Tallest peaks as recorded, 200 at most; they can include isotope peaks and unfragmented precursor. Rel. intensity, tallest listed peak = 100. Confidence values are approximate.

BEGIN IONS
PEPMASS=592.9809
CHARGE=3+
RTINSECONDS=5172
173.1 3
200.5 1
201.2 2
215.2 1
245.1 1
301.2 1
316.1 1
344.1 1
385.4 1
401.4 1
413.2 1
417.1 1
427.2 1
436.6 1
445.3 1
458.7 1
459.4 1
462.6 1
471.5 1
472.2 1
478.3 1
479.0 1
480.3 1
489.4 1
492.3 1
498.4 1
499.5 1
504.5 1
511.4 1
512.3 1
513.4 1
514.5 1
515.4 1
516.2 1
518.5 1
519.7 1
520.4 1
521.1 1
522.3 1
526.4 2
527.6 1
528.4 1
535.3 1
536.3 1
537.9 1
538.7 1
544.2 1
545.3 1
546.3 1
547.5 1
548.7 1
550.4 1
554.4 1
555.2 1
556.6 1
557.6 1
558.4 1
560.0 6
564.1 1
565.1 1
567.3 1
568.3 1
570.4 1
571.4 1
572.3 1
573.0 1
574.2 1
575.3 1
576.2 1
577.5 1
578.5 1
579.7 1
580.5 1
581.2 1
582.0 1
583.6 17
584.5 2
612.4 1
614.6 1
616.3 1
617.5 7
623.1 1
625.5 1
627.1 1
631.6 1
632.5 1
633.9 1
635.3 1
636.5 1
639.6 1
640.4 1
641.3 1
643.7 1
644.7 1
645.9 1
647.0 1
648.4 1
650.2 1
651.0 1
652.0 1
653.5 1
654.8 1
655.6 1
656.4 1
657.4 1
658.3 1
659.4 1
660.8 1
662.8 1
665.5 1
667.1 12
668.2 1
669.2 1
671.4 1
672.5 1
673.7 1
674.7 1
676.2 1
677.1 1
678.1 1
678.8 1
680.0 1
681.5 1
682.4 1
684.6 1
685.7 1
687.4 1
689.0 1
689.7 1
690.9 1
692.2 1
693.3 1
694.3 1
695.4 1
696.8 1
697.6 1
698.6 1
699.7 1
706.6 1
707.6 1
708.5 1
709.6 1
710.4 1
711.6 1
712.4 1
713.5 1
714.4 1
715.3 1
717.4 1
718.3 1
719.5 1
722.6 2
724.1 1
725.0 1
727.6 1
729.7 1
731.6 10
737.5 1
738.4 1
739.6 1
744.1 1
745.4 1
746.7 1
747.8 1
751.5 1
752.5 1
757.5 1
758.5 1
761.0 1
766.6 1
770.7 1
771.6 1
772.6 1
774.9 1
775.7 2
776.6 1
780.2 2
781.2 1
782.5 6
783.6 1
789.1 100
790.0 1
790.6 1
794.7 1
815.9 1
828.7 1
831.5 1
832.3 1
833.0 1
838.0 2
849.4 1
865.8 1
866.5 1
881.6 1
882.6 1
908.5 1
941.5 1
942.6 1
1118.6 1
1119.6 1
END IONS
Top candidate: SLDEVDPELLKVYEK
Posterior probability: 0.90
Other contenders: n/a
PTMs: none | Formula: C80H129N17O28 | Calculated mass: 1775.9193 Da | Matched intensity: 56%
Fragment ions:
a_2: 173.1
b_2: 201.2
y_9^2: 560.0
y_10^2: 617.5
y_11^2: 667.1
y_12^2: 731.6
y_13-18^2: 780.2
y_13^2: 789.1

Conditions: The proteins underwent trypsin digestion. The fragmentation method was CID, and the measurements were made on LTQ Orbitrap. Fragments were measured at unit resolution, so match them within 0.5 m/z.